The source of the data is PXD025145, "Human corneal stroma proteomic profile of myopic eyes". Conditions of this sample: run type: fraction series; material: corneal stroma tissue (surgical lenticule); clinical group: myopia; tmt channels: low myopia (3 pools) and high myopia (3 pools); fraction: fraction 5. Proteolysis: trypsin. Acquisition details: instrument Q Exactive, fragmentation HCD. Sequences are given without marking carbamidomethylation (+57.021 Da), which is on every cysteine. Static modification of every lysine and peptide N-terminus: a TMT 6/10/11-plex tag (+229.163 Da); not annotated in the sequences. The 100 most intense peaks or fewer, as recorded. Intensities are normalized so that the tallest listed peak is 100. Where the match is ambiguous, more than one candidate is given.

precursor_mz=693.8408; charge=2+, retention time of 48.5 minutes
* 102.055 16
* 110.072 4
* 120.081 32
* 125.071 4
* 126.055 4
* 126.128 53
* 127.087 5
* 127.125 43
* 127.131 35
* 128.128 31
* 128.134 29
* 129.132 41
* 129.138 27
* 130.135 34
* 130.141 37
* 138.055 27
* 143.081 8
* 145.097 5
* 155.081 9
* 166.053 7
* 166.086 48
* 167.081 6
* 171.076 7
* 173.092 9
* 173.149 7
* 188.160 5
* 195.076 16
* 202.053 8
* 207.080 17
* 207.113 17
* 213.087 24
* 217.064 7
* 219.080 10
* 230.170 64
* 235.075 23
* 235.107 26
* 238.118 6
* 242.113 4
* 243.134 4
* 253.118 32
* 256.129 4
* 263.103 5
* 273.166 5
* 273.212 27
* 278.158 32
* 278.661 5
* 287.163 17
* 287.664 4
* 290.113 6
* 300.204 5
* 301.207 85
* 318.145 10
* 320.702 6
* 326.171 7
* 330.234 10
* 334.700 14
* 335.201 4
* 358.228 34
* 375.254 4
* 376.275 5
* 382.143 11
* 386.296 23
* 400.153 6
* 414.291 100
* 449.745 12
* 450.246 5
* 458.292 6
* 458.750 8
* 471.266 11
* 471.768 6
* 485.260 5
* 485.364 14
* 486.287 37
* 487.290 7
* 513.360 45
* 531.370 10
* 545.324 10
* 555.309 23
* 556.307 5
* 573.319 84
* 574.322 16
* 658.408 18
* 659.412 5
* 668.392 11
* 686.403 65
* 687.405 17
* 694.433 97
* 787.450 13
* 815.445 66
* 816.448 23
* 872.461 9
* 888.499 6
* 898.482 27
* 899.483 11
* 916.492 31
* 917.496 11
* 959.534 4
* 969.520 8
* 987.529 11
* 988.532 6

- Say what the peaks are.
  166.086	y(1)+
253.118	y(2)+
400.153	y(3)+
358.228	b(1)+
486.287	b(2)+
573.319	b(3)+
686.403	b(4)+
815.445	b(5)+
916.492	b(6)+
987.529	b(7)+
235.107	y(2)-H2O+
382.143	y(3)-H2O+
555.309	b(3)-H2O+
668.392	b(4)-H2O+
898.482	b(6)-H2O+
969.520	b(7)-H2O+
330.234	a(1)+
458.292	a(2)+
545.324	a(3)+
658.408	a(4)+
787.450	a(5)+
888.499	a(6)+
959.534	a(7)+
102.055	immonium E
120.081	immonium F
230.170	cleaved tag
126.128	tag reporter
127.125	tag reporter
127.131	tag reporter
128.128	tag reporter
128.134	tag reporter
129.132	tag reporter
129.138	tag reporter
130.135	tag reporter
130.141	tag reporter
487.290	b(2)+ iso1
556.307	b(3)-H2O+ iso1
574.322	b(3)+ iso1
659.412	a(4)+ iso1
687.405	b(4)+ iso1
816.448	b(5)+ iso1
899.483	b(6)-H2O+ iso1
917.496	b(6)+ iso1
988.532	b(7)+ iso1

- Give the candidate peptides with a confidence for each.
    QQSLETAM[Oxidation]SF (prob. 0.99)